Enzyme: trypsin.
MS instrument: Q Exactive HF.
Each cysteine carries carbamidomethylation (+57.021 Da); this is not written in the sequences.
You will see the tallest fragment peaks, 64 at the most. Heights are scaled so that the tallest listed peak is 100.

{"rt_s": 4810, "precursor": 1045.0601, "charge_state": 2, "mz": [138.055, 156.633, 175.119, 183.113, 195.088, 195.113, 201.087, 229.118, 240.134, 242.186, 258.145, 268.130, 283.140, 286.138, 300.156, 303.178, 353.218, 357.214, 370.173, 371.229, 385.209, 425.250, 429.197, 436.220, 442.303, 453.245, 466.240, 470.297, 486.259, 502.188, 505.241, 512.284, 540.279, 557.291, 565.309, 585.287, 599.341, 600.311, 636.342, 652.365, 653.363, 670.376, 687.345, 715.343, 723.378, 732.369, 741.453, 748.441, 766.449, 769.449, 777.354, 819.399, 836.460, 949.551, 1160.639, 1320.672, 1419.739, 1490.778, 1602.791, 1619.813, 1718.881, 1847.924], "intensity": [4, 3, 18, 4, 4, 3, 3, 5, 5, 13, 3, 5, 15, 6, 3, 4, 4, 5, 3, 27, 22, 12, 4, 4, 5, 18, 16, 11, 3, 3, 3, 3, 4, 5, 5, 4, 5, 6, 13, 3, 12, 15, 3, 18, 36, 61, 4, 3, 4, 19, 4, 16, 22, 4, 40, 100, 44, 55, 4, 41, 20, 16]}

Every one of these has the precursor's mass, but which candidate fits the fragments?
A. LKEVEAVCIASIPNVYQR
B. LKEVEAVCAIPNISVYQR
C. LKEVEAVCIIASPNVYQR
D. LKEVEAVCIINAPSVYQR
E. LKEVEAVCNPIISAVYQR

E, namely LKEVEAVCNPIISAVYQR. Totals of matched b and y ions: 18 for A, 18 for B, 17 for C, 17 for D and 21 for E.

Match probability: 0.99
Matched peaks: y1 = 175.12; y2 = 303.18; y3 = 466.24; y4 = 565.31; y5 = 636.34; y6 = 723.38; y7 = 836.46; y8 = 949.55; y10 = 1160.64; y11 = 1320.67; y12 = 1419.74; y13 = 1490.78; y14 = 1619.81; y15 = 1718.88; y16 = 1847.92; b2 = 242.19; b3 = 371.23; b4 = 470.30; b5 = 599.34; b6 = 670.38; b7 = 769.45; y14-NH3 = 1602.79; b3-H2O = 353.22; b6-H2O = 652.37; a4 = 442.30; a7 = 741.45; internal EA = 201.09; internal EV = 229.12; internal KE-H2O = 240.13; internal KE = 258.15; internal VEA = 300.16; internal KEV = 357.21; internal EVEA = 429.20